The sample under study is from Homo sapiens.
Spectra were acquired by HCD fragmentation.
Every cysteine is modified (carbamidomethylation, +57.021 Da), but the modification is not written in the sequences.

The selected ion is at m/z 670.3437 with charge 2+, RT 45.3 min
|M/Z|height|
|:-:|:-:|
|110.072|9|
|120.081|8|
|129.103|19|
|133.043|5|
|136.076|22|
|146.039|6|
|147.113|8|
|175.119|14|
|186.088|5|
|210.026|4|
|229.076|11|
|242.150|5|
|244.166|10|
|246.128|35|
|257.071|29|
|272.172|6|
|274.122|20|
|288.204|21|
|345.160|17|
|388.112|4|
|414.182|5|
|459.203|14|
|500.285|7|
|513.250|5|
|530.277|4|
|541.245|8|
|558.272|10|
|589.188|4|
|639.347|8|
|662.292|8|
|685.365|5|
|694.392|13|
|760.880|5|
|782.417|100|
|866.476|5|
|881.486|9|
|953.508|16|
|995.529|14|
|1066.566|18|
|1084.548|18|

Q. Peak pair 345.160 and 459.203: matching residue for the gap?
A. For a gap of 114.043, the match is asparagine (N), with residue mass 114.043.

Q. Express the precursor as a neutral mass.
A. (m/z − 1.00728) × 2 = 1338.673 Da.

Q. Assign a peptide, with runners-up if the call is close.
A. CLANVPGQPDLR - confident, 99%

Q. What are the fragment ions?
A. 133.04 = a1, 175.12 = y1, 186.09 = int(AN), 246.13 = a2, 274.12 = b2, 288.20 = y2, 345.16 = b3, 459.20 = b4, 500.29 = y4, 530.28 = a5, 541.25 = b5-NH3, 558.27 = b5, 685.37 = y6, 782.42 = y7, 881.49 = y8, 995.53 = y9, 1066.57 = y10

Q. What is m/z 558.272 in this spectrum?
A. At m/z 558.272 the ion is b5, which denotes the first 5 residues (CLANV), charge 1+.